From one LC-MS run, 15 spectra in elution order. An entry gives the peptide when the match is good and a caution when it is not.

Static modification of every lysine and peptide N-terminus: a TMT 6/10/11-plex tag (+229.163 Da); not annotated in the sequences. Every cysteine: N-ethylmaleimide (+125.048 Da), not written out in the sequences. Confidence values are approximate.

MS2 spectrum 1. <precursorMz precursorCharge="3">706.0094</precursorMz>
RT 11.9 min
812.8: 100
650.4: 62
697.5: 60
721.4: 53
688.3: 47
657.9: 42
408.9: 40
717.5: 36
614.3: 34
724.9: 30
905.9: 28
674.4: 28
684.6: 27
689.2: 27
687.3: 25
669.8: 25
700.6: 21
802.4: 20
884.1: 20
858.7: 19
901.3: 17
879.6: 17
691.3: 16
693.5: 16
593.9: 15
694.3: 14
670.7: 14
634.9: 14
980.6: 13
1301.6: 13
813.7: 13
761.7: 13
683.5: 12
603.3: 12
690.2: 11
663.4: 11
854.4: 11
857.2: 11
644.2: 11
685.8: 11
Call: ERGEDCAAQAQQATQR [90%]
Modified residues: only the fixed ones | Backbone bonds with an ion: 7 of 15 | Source protein: Leucine zipper putative tumor suppressor 2 (Lzts2, Q91YU6)
Ions assigned:
657.9	b9(2+)
408.9	b5(2+)
802.4	y7
879.6	y15(2+)
693.5	b10(2+)
593.9	b8(2+)
683.5	b4-H2O
603.3	y5
857.2	b13(2+)

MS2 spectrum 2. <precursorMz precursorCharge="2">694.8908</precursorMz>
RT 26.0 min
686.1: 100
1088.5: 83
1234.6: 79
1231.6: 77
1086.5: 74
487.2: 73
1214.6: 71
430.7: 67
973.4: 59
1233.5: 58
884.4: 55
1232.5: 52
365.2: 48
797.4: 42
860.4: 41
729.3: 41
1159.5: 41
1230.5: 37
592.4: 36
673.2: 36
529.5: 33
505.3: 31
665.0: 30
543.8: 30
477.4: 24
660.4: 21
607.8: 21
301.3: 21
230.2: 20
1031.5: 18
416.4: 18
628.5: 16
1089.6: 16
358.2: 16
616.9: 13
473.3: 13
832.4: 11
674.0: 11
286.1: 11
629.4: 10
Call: AGFSHMLIQR [99%]
Modified residues: only the fixed ones | Backbone bonds with an ion: 9 of 9 | Source protein: Alpha-mannosidase 2 (Man2a1, P27046)
Ions assigned:
686.1	precursor-H2O(2+)
1088.5	y9
1086.5	b8
487.2	b3-H2O or b7(2+)
1214.6	b9
430.7	b6(2+)
973.4	b7
884.4	y7
365.2	b5(2+)
797.4	y6
860.4	b6
729.3	b5
592.4	b4
529.5	y4
505.3	b3
543.8	b8(2+)
477.4	a3
660.4	y5
607.8	b9(2+)
301.3	b1
1031.5	y8
416.4	y3
1089.6	y9 13C
358.2	b2
832.4	a6
286.1	y2-NH3

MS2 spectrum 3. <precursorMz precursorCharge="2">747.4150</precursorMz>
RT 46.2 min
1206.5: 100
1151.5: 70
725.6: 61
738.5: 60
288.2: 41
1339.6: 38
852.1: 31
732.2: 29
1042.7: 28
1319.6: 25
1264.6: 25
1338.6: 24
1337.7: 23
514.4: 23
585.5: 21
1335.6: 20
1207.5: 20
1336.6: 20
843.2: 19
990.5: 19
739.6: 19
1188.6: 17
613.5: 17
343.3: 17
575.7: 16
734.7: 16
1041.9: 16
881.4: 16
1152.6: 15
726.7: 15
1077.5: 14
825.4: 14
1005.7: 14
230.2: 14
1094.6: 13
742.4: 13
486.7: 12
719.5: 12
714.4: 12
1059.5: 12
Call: IGNVETFSEIR [99%]
Modified residues: only the fixed ones | Backbone bonds with an ion: 10 of 10 | Source protein: Toll-like receptor 2 (Tlr2, Q9QUN7)
Ions assigned:
1206.5	b9
1151.5	y10
738.5	precursor-H2O(2+)
288.2	y2
1319.6	b10
514.4	b3
585.5	a4
1207.5	b9 13C
843.2	b6
990.5	b7
1188.6	b9-H2O
613.5	b4
343.3	b1
881.4	y7
1152.6	y10 13C
1077.5	b8
825.4	b6-H2O
1094.6	y9
742.4	b5
714.4	a5
1059.5	b8-H2O

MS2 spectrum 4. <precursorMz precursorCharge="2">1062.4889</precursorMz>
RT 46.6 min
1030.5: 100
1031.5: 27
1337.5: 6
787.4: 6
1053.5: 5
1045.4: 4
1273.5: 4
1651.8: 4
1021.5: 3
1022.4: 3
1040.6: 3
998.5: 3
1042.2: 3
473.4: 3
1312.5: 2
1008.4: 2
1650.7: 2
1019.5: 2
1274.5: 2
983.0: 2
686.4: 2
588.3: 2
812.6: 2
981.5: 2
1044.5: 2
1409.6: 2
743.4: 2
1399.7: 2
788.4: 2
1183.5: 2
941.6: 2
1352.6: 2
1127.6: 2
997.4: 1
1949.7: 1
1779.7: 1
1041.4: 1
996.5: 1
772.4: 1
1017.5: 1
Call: DCLTPM(ox)GMTSENVAER [70%] / DCLTPMGM(ox)TSENVAER [20%]
Source protein: 3-ketoacyl-CoA thiolase A, peroxisomal (Acaa1a, Q921H8)
Ions assigned (first sequence):
1031.5	b6
1337.5	y12
1053.5	precursor-H2O(2+)
1650.7	b12
1019.5	y9-NH3
686.4	b3
588.3	y5

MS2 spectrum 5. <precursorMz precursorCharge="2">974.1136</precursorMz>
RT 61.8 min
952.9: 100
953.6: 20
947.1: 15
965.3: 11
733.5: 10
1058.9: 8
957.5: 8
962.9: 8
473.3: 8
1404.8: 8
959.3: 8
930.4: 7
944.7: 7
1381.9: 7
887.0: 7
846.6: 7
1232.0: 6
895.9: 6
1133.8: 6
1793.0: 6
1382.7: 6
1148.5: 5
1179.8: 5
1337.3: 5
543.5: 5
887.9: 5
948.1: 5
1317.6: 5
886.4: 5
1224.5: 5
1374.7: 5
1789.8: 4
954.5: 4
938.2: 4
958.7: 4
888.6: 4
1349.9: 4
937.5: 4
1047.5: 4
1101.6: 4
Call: SLLSNLDEIKK [90%]
Modified residues: only the fixed ones | Backbone bonds with an ion: 3 of 10 | Source protein: Programmed cell death 6-interacting protein (Pdcd6ip, Q9WU78)
Ions assigned:
965.3	precursor-H2O(2+)
733.5	y2
957.5	y4-H2O
1404.8	y8
944.7	a7
846.6	y3
543.5	b3
1101.6	b8

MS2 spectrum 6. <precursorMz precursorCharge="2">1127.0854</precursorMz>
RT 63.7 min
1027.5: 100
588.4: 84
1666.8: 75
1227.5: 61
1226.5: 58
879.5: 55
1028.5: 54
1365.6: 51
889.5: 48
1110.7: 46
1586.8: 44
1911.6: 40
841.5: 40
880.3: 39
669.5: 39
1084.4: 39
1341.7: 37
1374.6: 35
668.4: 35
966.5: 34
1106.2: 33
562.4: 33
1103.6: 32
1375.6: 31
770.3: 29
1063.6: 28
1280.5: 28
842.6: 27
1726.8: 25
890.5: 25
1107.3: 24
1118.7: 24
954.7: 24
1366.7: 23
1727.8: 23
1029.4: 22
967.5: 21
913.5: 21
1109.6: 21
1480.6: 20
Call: ILACSANPYSPNPPAEVR [90%]
Modified residues: only the fixed ones | Backbone bonds with an ion: 6 of 17 | Source protein: F-box/LRR-repeat protein 4 (Fbxl4, Q8BH70)
Ions assigned:
1027.5	b7
1226.5	y11
879.5	y8
1028.5	b7 13C
880.3	y8 13C
1374.6	b10
668.4	y6
966.5	y9
1375.6	b10 13C
1726.8	y15
1727.8	y15 13C
967.5	y9 13C
913.5	b6
1480.6	y14-H2O

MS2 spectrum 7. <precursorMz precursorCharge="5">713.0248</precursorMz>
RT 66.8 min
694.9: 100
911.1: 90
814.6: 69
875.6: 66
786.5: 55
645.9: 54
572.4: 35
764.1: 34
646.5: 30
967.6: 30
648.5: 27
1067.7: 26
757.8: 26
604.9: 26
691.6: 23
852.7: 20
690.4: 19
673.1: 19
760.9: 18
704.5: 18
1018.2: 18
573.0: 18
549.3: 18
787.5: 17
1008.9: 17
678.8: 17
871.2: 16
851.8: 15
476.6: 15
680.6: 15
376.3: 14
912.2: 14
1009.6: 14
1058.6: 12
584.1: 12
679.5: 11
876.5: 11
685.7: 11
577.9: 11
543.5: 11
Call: DVPITSVRPTPQNDAITVHFKPVTLK [90%]
Modified residues: only the fixed ones | Backbone bonds with an ion: 11 of 25 | Source protein: Transmembrane protein 131 (Tmem131, O70472)
Ions assigned:
911.1	b15(2+)
814.6	y10(2+)
875.6	b14(2+)
786.5	y5
645.9	y7(2+)
572.4	y6(2+) or y3-H2O
764.1	y9(2+)
967.6	b16(2+)
648.5	b10(2+)
1067.7	b18(2+)
760.9	b12(2+)
1018.2	b17(2+)
549.3	b8(2+)
787.5	y5 13C
871.2	y11(2+)
376.3	y1
1058.6	b18-H2O(2+)

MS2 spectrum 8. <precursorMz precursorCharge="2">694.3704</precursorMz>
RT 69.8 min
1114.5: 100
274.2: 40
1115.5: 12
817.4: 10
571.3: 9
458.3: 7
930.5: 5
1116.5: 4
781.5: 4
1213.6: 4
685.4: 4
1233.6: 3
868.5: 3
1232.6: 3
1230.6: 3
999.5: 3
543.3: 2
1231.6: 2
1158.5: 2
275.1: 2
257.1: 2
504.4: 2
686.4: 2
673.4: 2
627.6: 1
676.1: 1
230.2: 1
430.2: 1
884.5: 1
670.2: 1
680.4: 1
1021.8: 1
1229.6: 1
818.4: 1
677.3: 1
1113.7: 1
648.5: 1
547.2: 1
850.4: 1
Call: CLPLSMDVR [99%]
Modified residues: only the fixed ones | Backbone bonds with an ion: 7 of 8 | Source protein: Peroxisomal 2,4-dienoyl-CoA reductase [(3E)-enoyl-CoA-producing] (Decr2, Q9WV68)
Ions assigned:
1114.5	b7
274.2	y2
1115.5	b7 13C
817.4	y7
571.3	b2
458.3	b1
930.5	y8
781.5	b4
1213.6	b8
685.4	precursor-H2O(2+)
868.5	b5
999.5	b6
543.3	a2
430.2	a1
818.4	y7 13C

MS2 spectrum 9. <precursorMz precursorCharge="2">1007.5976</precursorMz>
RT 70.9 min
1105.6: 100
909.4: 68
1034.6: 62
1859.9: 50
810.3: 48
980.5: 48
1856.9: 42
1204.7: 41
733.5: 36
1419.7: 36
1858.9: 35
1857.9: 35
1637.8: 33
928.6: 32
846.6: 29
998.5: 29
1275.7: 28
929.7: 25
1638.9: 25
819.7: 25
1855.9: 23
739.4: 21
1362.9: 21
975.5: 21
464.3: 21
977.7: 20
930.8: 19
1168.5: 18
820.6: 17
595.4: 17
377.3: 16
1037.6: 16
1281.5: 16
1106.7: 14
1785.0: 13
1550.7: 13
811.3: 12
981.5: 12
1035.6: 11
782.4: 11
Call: FSMGSAVAGMLKK [99%]
Modified residues: only the fixed ones | Backbone bonds with an ion: 12 of 12 | Source protein: Complex I assembly factor ACAD9, mitochondrial (Acad9, Q8JZN5)
Ions assigned:
1105.6	y6
909.4	b7
1034.6	y5
810.3	b6
980.5	b8
1204.7	y7
733.5	y2
1419.7	y10
1637.8	y12
846.6	y3
998.5	precursor-H2O(2+)
1275.7	y8
1638.9	b12
819.7	y12(2+)
739.4	b5
1362.9	y9
464.3	b2
977.7	y4
1168.5	b10
595.4	b3
377.3	b1
1037.6	b9
1281.5	b11
1106.7	y6 13C
1550.7	y11
811.3	b6 13C
981.5	b8 13C
1035.6	y5 13C
782.4	a6

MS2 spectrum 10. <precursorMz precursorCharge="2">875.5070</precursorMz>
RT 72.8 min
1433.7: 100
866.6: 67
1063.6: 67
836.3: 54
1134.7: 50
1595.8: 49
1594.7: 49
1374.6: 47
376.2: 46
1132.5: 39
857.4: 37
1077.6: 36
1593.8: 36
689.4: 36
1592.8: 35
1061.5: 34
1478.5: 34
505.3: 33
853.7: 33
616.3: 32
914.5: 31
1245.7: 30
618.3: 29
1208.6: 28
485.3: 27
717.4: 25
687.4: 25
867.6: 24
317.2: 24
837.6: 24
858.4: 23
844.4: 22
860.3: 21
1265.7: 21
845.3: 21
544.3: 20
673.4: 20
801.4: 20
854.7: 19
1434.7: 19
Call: SPAMAGGLFAIEK [99%]
Modified residues: only the fixed ones | Backbone bonds with an ion: 10 of 12 | Source protein: N-acetylgalactosaminyltransferase 7 (Galnt7, Q80VA0)
Ions assigned:
1433.7	y12
866.6	precursor-H2O(2+)
1063.6	y8
836.3	y5
1134.7	y9
1374.6	b12
376.2	y1
1132.5	b10
689.4	y4
1061.5	b9
505.3	y2
616.3	b4
914.5	b8
1245.7	b11
618.3	y3
485.3	b3
717.4	y12(2+)
687.4	b5
317.2	b1
1265.7	y10
801.4	b7
1434.7	y12 13C

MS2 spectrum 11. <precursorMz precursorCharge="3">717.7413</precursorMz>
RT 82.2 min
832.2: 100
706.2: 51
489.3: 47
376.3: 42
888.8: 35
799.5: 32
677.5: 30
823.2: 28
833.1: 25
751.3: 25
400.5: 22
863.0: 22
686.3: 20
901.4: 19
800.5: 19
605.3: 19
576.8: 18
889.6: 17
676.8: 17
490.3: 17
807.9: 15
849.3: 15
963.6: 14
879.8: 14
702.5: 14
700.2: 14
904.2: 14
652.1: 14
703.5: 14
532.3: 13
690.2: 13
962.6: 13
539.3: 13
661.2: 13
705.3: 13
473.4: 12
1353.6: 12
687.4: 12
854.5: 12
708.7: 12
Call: EDLVYLTSDSPNVLK [99%]
Modified residues: only the fixed ones | Backbone bonds with an ion: 8 of 14 | Source protein: tRNA methyltransferase 10 homolog A (Trmt10a, Q8C1Z8)
Ions assigned:
832.2	b13(2+)
489.3	y2
376.3	y1
888.8	b14(2+)
799.5	y5
400.5	y5(2+)
686.3	b4
800.5	y5 13C
676.8	b10(2+)
490.3	y2 13C
849.3	b5
702.5	y4
652.1	y10(2+)
532.3	b7(2+)
962.6	b6

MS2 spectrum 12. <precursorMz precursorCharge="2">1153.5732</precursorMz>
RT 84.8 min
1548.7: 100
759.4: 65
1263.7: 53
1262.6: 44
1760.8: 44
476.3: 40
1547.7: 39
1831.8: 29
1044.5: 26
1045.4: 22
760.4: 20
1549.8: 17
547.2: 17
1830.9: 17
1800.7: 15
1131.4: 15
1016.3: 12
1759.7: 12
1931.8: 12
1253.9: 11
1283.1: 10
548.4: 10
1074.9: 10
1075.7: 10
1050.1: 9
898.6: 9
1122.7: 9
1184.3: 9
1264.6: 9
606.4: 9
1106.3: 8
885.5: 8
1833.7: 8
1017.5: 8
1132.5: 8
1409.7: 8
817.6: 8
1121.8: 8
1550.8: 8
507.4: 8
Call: MDAPDGCPPAVYEVMK [90%]
Modified residues: only the fixed ones | Backbone bonds with an ion: 7 of 15 | Source protein: Tyrosine-protein kinase CSK (Csk, P41241)
Ions assigned:
759.4	b5
1262.6	y9
476.3	b2
1547.7	y11
1044.5	b7
760.4	b5 13C
547.2	b3
1830.9	y14
1016.3	a7
1759.7	y13
898.6	y5
606.4	y3
507.4	y2

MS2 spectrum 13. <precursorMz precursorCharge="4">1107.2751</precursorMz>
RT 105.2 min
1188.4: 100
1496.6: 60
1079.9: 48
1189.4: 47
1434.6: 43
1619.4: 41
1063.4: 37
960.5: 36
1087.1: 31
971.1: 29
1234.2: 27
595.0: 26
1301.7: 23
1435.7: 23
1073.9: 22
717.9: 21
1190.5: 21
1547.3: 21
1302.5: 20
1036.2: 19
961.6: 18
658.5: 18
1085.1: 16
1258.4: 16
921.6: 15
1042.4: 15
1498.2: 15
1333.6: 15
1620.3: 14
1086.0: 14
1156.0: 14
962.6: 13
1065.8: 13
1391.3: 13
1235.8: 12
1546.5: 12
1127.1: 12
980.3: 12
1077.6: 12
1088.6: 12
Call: VGSQGSDLDSSATPINTVDVNNESSSEGFICPQCMK via the M+1 peak [90%]
Modified residues: only the fixed ones | Backbone bonds with an ion: 10 of 35
Ions assigned:
1188.4	y6
1496.6	y23(2+)
1189.4	y6 13C
1434.6	b13
1619.4	b30(2+)
960.5	y5
1087.1	b20(2+)
971.1	b18-H2O(2+)
1234.2	y18(2+)
595.0	y6(2+)
1301.7	y7
1435.7	b13 13C
717.9	b13(2+)
1302.5	y7 13C
961.6	y5 13C
658.5	b5
1333.6	b12
1391.3	y21(2+)
1127.1	y16(2+)
980.3	b18(2+)
1088.6	b9

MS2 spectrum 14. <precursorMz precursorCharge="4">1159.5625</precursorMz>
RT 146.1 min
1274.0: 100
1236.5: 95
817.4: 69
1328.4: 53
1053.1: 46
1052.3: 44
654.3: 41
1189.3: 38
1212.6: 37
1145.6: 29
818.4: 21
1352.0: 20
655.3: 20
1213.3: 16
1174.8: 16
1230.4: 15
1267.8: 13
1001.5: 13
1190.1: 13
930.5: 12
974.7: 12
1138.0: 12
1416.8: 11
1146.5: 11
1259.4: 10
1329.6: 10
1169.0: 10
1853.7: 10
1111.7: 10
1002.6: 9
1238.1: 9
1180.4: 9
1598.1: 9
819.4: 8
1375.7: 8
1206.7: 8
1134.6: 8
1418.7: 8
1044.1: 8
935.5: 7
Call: MSDSADKPIDNDAEGVWSPDIEQSFQEALAIYPPCGR [90%]
Modified residues: only the fixed ones | Backbone bonds with an ion: 10 of 36 | Source protein: Transcriptional enhancer factor TEF-1 (Tead1, P30051)
Ions assigned:
817.4	y6
1052.3	b16(2+)
654.3	y5
1189.3	b18(2+)
1145.6	b17(2+)
1352.0	b21(2+)
655.3	y5 13C
1001.5	y8
930.5	y7
974.7	b14(2+)
1853.7	b30(2+)
1002.6	y8 13C
1238.1	b19(2+)
1375.7	a9

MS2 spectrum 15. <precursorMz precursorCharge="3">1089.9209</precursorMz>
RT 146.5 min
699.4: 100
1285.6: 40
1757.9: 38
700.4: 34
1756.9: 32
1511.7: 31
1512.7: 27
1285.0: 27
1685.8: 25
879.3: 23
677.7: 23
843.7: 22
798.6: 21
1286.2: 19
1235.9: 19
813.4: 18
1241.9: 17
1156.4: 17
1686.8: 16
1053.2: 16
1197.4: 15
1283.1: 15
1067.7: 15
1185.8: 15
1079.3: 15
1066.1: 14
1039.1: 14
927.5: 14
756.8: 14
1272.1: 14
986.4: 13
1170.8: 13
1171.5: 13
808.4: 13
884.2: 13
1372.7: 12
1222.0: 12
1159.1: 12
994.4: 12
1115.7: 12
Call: GILEINETSSVLEAAPDQMIEVPNSIIR [90%]
Modified residues: only the fixed ones | Backbone bonds with an ion: 6 of 27 | Source protein: Interferon-activable protein 204 (Ifi204, P0DOV2)
Ions assigned:
699.4	y6
1285.6	b22(2+)
1757.9	b15 13C
700.4	y6 13C
1756.9	b15
1511.7	y13
1512.7	y13 13C
1685.8	b14
879.3	b15(2+)
843.7	b14(2+)
798.6	y7
1235.9	b21(2+)
1686.8	b14 13C
927.5	y8
1171.5	y10 or b20(2+)
1372.7	b11

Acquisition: This one is from Mus musculus. Proteolysis was carried out with trypsin. Instrument: LTQ Orbitrap Velos; fragmentation: CID. MS2 resolution: low (0.5 m/z tolerance).